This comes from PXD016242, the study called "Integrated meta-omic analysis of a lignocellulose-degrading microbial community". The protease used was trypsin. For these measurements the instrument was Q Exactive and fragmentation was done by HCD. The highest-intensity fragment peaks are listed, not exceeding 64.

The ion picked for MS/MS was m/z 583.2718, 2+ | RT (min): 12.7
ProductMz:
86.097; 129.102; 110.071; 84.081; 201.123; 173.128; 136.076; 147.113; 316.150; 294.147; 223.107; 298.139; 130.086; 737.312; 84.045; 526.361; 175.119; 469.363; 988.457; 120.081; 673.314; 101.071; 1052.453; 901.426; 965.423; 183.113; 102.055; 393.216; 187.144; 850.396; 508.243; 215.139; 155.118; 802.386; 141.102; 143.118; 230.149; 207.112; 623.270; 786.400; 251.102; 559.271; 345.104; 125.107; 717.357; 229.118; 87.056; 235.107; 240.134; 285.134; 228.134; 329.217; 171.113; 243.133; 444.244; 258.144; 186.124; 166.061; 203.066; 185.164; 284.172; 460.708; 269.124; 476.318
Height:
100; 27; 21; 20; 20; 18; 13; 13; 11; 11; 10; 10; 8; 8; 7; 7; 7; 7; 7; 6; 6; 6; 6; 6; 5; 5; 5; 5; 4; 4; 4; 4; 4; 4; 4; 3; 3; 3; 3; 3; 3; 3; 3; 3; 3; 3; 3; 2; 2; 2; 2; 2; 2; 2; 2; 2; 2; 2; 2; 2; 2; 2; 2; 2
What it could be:
1. LSDLNDDVM[+15.9949]K (75%)
2. ISDLNDDVM[+15.9949]K (25%)
These differ only by I and L, which have the same mass.
Fragment ions, taking the likeliest candidate:
- immonium K-NH3, 84.081
- immonium L/I, 86.097
- immonium N, 87.056
- y1-H2O, 129.102
- y1-NH3, 130.086
- y1, 147.113
- a2, 173.128
- b2-H2O, 183.113
- b2, 201.123
- int(SD), 203.066
- int(LN), 228.134
- int(DL), 229.118
- y2-CH4SO, 230.149
- y2, 294.147
- b3-H2O, 298.139
- b3, 316.150
- y3-CH4SO, 329.217
- int(NDD), 345.104
- y3, 393.216
- y4-CH4SO, 444.244
- y4, 508.243
- y5-CH4SO, 559.271
- y5, 623.270
- y6-CH4SO, 673.314
- y6, 737.312
- y7-CH4SO, 786.400
- y7, 850.396
- y8-CH4SO, 901.426
- y8, 965.423
- y9-CH4SO, 988.457
- y9, 1052.453